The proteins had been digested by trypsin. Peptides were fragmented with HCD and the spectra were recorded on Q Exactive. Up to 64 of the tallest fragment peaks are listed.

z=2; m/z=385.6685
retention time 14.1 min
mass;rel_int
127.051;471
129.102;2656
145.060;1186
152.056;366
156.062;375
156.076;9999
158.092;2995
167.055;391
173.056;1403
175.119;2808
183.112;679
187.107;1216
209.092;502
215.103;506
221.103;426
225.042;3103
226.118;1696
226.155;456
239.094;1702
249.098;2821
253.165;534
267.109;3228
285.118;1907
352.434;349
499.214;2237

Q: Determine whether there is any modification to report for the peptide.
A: Nope.

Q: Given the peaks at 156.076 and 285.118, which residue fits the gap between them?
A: Peak-to-peak difference 129.042; matches glutamate (E), residue mass 129.043.

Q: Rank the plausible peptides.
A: DGVDVEH
Estimated confidence: 95%

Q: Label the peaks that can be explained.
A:
a2+: 145.060
y1+: 156.076
b2+: 173.056
internal VD-CO: 187.107
internal VD: 215.103
y2-H2O+: 267.109
y2+: 285.118
y4+: 499.214

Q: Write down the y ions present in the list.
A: y1, y2 and y4.

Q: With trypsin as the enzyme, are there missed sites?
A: Missed sites: 0.

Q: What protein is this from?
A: Uncharacterized protein (AFUA_4G09310, Q4WPH8, Aspergillus fumigatus), residues 197 to 203.